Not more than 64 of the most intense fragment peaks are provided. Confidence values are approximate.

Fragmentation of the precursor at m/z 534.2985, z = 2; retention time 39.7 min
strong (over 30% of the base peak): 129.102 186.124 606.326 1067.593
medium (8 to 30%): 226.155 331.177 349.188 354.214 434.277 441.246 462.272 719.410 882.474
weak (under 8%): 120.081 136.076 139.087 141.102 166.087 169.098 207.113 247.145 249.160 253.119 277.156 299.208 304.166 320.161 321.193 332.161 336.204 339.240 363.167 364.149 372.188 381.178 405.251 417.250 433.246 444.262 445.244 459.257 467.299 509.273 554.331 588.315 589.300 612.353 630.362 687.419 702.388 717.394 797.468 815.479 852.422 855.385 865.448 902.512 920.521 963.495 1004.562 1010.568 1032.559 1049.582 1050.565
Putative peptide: GKYIPKQSF, 99%
Elemental formula: C51H78N12O13
Monoisotopic mass: 1066.5811 Da
Intensity explained: 82%
Peak identities:
120.081  immonium F
136.076  immonium Y
166.087  y1
169.098  b2-NH3
186.124  b2
226.155  int PK
249.160  int YI-CO
253.119  y2
277.156  int YI
321.193  a3
331.177  b3-H2O
332.161  b3-NH3
339.240  int IPK
349.188  b3
354.214  int PKQ
363.167  y3-H2O
364.149  y3-NH3
381.178  y3
405.251  int KYI
434.277  a4
441.246  int PKQS
444.262  b4-H2O
445.244  b4-NH3
462.272  b4
467.299  int IPKQ
509.273  y4
588.315  y5-H2O
589.300  y5-NH3
606.326  y5
687.419  b6
702.388  y6-NH3
719.410  y6
797.468  b7-H2O
815.479  b7
865.448  y7-NH3
882.474  y7
902.512  b8
1010.568  y8
1067.593  p

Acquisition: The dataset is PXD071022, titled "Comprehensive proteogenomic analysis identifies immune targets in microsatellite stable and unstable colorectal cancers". The sample originates from Homo sapiens. Sample details: material: primary tumor tissue (colon); clinical group: colorectal adenocarcinoma; extract: HLA class I peptides (W6/32 immunoprecipitation). Data were acquired on peptides that had not been treated with a protease. Acquisition instrument: Orbitrap Ascend.